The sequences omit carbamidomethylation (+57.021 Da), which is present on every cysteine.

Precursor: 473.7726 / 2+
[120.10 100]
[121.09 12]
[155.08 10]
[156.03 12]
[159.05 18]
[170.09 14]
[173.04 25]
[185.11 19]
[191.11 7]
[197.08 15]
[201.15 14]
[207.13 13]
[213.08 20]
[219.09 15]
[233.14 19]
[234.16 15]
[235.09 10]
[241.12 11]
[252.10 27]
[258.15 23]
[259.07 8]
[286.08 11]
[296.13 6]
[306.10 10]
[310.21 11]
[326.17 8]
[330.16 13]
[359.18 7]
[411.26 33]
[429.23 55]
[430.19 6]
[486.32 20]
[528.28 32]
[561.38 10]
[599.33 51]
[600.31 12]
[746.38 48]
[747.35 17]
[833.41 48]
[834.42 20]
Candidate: LSFAVPFR(+10), probability 0.99
Molecular formula: C40[13C]6H69N7[15N]4O10
Error: -0.5 ppm
Backbone bonds with an ion: 6 of 7
Protein match: DNA-dependent protein kinase catalytic subunit (PRKDC, P78527)
Location: 892-899
Protein's organism: Homo sapiens
Observed mass: 945.531 Da
Fragment matches:
[120.10 100] "imm. F"
[121.09 12] "?"
[155.08 10] "?"
[156.03 12] "?"
[159.05 18] "?"
[170.09 14] "?"
[173.04 25] "a2"
[185.11 19] "y1"
[191.11 7] "?"
[197.08 15] "?"
[201.15 14] "b2"
[207.13 13] "?"
[213.08 20] "?"
[219.09 15] "?"
[233.14 19] "?"
[234.16 15] "?"
[235.09 10] "?"
[241.12 11] "?"
[252.10 27] "?"
[258.15 23] "?"
[259.07 8] "?"
[286.08 11] "?"
[296.13 6] "?"
[306.10 10] "?"
[310.21 11] "?"
[326.17 8] "?"
[330.16 13] "b3-18"
[359.18 7] "?"
[411.26 33] "y3-18"
[429.23 55] "y3"
[430.19 6] "y3 13C"
[486.32 20] "?"
[528.28 32] "y4"
[561.38 10] "?"
[599.33 51] "y5"
[600.31 12] "y5 13C"
[746.38 48] "y6"
[747.35 17] "y6 13C"
[833.41 48] "y7"
[834.42 20] "y7 13C"

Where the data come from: Sample species: Homo sapiens. MS instrument: Orbitrap Fusion. MS2 resolution: low (0.5 m/z tolerance).